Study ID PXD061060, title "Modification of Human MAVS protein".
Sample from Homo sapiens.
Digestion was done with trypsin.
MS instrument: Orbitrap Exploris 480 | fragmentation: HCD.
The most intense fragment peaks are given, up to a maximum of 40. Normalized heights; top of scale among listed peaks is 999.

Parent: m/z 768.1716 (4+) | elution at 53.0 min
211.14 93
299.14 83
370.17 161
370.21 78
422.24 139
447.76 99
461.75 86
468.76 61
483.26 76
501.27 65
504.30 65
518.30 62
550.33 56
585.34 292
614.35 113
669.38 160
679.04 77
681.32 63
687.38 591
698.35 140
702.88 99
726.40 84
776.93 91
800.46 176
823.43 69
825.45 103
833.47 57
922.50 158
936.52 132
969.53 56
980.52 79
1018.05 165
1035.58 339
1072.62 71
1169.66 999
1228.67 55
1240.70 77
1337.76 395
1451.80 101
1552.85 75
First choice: LPTSSKPPGAVPSNALTNPAPSK[Carbamidomethyl]LPINSTR
Confidence: 40%
Competing matches: other - 60%
Precursor neutral mass: 3068.657 Da
Assignments: y10 (1169.66) | y6 (687.38) | y12 (1337.76) | b11 (1035.58) | y10++ (585.34) | y7 (800.46) | y19++ (1018.05) | internal PSNA (370.17) | y12++ (669.38) | internal PPGAV (422.24) | b10 (936.52) | b6 (614.35) | y13 (1451.80) | b15++ (702.88) | b2 (211.14) | y14++ (776.93) | y13++ (726.40) | internal PSN (299.14) | internal PSK[Carbamidomethyl] (370.21) | y19+++ (679.04) | y11 (1240.70) | internal PSNAL (483.26) | y14 (1552.85) | y9 (1072.62) | internal PTSSK (501.27) | b11++ (518.30) | b10++ (468.76) | y15++ (833.47) | y18++ (969.53) | y24++ (1228.67)